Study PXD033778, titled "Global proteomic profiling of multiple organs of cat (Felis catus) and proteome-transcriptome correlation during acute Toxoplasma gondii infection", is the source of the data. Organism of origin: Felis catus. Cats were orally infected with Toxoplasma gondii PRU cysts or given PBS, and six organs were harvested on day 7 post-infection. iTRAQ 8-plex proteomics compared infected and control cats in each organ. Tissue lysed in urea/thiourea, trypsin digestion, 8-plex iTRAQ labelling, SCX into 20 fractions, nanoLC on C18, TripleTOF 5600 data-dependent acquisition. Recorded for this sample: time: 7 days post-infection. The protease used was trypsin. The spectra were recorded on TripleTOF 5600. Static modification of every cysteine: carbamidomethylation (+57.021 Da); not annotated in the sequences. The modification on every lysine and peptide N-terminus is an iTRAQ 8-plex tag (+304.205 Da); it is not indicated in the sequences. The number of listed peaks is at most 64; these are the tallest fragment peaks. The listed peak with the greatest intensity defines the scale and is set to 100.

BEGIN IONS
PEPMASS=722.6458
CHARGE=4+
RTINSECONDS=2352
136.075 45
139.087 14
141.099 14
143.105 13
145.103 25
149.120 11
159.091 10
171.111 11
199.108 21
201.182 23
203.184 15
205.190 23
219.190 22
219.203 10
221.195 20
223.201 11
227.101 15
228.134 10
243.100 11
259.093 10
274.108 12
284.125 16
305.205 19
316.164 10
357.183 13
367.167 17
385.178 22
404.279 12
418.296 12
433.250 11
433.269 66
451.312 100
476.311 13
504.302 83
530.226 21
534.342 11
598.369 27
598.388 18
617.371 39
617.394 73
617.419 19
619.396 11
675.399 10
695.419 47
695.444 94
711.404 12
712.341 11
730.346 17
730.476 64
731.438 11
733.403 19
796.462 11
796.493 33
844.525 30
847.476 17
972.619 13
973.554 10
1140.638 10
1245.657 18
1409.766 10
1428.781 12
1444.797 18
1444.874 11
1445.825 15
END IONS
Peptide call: QALLNQTGDVTPEGTYVTPFK
Probability: 0.99
Modifications: only the fixed ones; Elemental formula: C116[13C]14H207N31[15N]2O40; Calculated monoisotopic mass: 2886.5588 Da; Explained intensity: 49%; Bond coverage: 10 of 20; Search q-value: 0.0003; From protein: Acyl-coenzyme A oxidase (ACOX3, A0ABI7Z2U2); Protein's organism: Felis catus; Residues the ladder does not order: Q6-D9, V10-V17
Peak identities:
mz,ion
136.08,immonium Y
199.11,int(TP)
227.10,int(PE)
228.13,int(LN)
284.13,int(PEG)
433.27,b1+
451.31,y1+
476.31,a2+
504.30,b2+
598.39,y2+
617.39,b3+
695.44,y3+
730.48,b4+
796.49,y4+
844.53,b5+
1245.66,b9+
1428.78,b11-NH3+